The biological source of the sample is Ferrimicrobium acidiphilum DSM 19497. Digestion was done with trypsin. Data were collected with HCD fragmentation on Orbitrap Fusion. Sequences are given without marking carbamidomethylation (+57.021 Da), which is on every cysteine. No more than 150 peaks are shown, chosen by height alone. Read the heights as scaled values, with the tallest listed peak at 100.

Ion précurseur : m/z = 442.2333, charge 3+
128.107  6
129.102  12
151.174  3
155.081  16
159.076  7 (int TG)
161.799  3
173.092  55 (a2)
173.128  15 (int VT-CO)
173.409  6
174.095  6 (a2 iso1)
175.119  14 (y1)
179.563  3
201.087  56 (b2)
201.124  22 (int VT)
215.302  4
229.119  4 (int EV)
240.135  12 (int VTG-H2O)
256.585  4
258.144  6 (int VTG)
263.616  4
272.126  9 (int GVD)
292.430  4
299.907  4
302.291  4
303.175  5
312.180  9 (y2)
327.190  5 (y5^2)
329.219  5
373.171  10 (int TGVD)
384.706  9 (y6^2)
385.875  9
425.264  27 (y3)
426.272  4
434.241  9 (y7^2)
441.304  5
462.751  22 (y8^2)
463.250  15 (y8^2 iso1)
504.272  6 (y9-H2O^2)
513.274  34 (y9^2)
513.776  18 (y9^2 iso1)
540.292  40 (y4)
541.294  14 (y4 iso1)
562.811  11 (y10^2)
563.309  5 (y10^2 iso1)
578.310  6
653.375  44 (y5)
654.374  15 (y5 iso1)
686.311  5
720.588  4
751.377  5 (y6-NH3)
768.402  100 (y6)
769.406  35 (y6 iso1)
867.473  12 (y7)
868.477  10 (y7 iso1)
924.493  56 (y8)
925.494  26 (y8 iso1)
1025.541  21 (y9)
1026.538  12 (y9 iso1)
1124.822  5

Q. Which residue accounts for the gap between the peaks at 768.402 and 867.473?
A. The distance between the peaks is 99.071, which fits the residue mass of valine (V), 99.068.

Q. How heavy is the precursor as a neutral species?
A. 1323.678 Da, calculated as (m/z − 1.00728) × 3.

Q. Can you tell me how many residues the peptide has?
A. 12 residues in total.

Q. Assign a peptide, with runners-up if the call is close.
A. AEVTGVDIDLHR
Reliability: secure, 99%

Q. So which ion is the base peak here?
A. The m/z 768.402 peak is y6, meaning the last 6 residues (DIDLHR), charge 1+.

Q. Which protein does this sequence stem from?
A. Alanine dehydrogenase 1 (ald, A0A0D8FYF4), residues 189 to 200.